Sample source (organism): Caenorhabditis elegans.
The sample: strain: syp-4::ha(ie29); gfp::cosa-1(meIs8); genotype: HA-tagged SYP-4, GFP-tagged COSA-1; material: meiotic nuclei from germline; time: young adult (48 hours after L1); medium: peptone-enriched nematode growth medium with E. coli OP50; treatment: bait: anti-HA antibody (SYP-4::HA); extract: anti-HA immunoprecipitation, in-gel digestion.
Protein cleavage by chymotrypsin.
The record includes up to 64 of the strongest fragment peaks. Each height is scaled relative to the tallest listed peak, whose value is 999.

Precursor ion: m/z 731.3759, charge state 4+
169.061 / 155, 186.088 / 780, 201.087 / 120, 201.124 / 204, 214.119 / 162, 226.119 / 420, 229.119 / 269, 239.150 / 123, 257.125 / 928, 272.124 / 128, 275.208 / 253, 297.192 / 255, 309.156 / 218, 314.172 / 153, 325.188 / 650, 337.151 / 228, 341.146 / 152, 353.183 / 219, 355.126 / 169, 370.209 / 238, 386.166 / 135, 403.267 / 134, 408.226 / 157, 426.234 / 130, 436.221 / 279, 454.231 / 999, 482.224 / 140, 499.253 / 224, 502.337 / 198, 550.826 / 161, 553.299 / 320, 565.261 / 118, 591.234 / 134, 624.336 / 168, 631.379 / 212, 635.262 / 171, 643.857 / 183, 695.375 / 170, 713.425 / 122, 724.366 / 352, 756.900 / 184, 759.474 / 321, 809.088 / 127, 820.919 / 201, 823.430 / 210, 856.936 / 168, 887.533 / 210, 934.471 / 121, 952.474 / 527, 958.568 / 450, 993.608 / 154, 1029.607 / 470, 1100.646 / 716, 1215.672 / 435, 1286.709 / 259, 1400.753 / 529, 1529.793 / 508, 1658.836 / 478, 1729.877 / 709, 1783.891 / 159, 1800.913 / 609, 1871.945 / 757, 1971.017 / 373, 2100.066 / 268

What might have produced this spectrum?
{"ANALEPGAVEVAAAEENADAAAQKEVQKK": "secure, 99%"}

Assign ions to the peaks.
m/z 454.231: internal PGAVE
m/z 257.125: b3
m/z 186.088: b2
m/z 1871.945: y18
m/z 1100.646: y10
m/z 1729.877: y16
m/z 325.188: internal PGAV
m/z 1800.913: y17
m/z 1400.753: y13
m/z 952.474: b10
m/z 1529.793: y14
m/z 1658.836: y15
m/z 1029.607: y9
m/z 958.568: y8
m/z 1215.672: y11
m/z 226.119: internal PGA
m/z 1971.017: y19
m/z 724.366: b8
m/z 759.474: y6
m/z 553.299: internal PGAVEV
m/z 229.119: internal VE
m/z 2100.066: y20
m/z 1286.709: y12
m/z 275.208: y2
m/z 370.209: b4
m/z 499.253: b5
m/z 353.183: b4-NH3
m/z 631.379: y5
m/z 887.533: y7
m/z 823.430: b9
m/z 201.124: internal VE-CO
m/z 820.919: y15-H2O(2+)
m/z 502.337: y4
m/z 643.857: y12(2+)
m/z 856.936: y16-NH3(2+)
m/z 214.119: internal AAA
m/z 550.826: y10(2+)
m/z 1783.891: y17-NH3
m/z 169.061: b2-NH3
m/z 314.172: internal ALE
m/z 482.224: b5-NH3
m/z 403.267: y3
m/z 272.124: internal AAE
m/z 934.471: b10-H2O
m/z 201.087: internal AE

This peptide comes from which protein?
Calponin homology domain-containing protein (chdp-1, P91027), residues 171 to 199.

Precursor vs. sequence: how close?
Error +0.5 ppm vs. calculated m/z 731.3755.

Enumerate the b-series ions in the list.
b2, b3, b4, b5, b8, b9 and b10.

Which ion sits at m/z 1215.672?
At m/z 1215.672: y11, corresponding to the last 11 residues (DAAAQKEVQKK), charge 1+.